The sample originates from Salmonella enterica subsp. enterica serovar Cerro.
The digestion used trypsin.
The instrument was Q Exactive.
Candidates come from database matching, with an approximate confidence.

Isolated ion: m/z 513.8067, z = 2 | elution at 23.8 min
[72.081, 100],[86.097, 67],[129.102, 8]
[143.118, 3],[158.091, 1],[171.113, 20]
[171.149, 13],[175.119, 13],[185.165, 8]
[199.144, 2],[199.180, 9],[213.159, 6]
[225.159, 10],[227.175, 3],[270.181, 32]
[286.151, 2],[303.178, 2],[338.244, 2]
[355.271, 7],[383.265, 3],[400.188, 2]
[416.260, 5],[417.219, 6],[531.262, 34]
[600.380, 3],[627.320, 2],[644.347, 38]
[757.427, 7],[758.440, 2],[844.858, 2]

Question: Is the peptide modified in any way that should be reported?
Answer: None.

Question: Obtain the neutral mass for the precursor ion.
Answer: 1025.599 Da; that is (m/z − 1.00728) times 2.

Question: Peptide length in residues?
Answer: Peptide length = 9 residues.

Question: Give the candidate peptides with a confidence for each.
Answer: LGVLLNNQR [confident]

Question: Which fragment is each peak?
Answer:
175.119: y1+
303.178: y2+
417.219: y3+
531.262: y4+
644.347: y5+
757.427: y6+
171.113: b2+
270.181: b3+
383.265: b4+
158.091: y1-NH3+
286.151: y2-NH3+
627.320: y5-NH3+
143.118: a2+
355.271: a4+
185.165: VL-CO internal
199.180: LL-CO internal
213.159: VL internal
227.175: LL internal
72.081: imm V
86.097: imm L/I

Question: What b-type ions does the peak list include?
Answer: b2, b3 and b4.

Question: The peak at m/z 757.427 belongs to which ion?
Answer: The peak at m/z 757.427 comes from y6+, that is, the last 6 residues (LLNNQR), charge 1+.

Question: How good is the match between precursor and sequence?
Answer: The m/z should be 513.8064 in theory, so the error is +0.7 ppm.